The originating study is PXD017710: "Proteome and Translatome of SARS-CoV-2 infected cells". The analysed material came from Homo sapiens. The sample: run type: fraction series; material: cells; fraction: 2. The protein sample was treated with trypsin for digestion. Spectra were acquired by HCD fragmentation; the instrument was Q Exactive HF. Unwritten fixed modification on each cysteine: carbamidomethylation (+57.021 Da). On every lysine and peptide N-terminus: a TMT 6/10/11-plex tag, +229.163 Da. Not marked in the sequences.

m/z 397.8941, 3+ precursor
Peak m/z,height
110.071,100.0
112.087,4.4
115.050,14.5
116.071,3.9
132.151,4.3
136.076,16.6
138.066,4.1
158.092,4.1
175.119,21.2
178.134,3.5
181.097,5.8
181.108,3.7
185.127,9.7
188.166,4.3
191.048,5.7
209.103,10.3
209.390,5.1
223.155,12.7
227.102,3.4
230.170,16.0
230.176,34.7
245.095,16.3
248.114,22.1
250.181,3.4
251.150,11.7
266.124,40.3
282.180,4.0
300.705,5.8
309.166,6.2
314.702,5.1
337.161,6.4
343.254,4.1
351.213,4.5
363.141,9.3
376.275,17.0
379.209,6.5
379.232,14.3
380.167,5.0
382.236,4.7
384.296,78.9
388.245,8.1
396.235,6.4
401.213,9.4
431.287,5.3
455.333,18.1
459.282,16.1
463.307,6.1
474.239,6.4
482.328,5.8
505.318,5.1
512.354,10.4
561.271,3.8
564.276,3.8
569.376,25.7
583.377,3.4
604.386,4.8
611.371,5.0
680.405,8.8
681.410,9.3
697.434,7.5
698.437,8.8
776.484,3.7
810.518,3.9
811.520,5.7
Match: IREYPER (90%)
Elemental formula: C50[13C]4H87N14[15N]O15
Calculated monoisotopic mass: 1190.6611 Da
Mass error: -0.5 ppm
Intensity explained: 14%
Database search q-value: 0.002
Taxon: Homo sapiens
Observed mass: 1190.660 Da
Residues the ladder does not order: P5-E6
Annotation: Imm-R-NH3 = 112.09; Imm-Y = 136.08; y1-NH3 = 158.09; y1 = 175.12; intact tag = 230.17; b2++ = 250.18; b3++ = 314.70; b1 = 343.25; b4++ = 396.24; y3 = 401.21; b2-NH3 = 482.33; y4 = 564.28; b3-NH3 = 611.37